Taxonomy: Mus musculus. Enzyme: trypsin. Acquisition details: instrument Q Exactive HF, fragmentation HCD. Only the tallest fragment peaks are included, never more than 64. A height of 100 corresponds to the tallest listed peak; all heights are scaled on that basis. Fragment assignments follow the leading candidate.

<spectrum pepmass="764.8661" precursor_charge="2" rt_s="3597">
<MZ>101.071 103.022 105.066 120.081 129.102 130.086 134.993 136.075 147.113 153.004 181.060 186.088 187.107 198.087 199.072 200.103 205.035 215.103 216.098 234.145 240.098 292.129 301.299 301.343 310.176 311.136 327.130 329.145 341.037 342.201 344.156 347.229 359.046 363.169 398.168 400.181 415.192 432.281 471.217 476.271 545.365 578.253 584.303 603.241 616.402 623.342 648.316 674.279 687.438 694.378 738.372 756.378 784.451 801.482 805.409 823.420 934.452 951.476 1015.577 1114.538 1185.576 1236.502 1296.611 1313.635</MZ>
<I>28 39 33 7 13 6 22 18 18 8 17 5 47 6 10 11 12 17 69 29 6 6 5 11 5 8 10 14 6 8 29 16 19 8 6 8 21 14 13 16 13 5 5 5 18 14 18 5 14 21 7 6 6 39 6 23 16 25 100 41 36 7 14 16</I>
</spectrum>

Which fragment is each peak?
216.098	b2
1114.538	y9
1185.576	y10
344.156	b3
234.145	y2
101.071	imm Q
951.476	y8
823.420	y7
415.192	b4
694.378	y6
147.113	y1
648.316	y11-H2O++
136.075	imm Y
934.452	y8-NH3
347.229	y3
476.271	y4
1313.635	y11
1296.611	y11-NH3
623.342	y5
329.145	QEA internal
129.102	y1-H2O
200.103	QA internal
199.072	b2-NH3
327.130	b3-NH3
311.136	QEA-H2O internal
120.081	imm F
398.168	b4-NH3
805.409	y7-H2O
292.129	YQ internal
130.086	y1-NH3
198.087	b2-H2O
578.253	b5

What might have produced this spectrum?
#1 SQQAYQEAFEISK (confidence 99%)

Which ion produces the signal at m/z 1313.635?
The peak at m/z 1313.635 is assigned to y11, which represents the last 11 residues (QAYQEAFEISK), charge 1+.

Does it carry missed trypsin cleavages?
Missed sites: 0.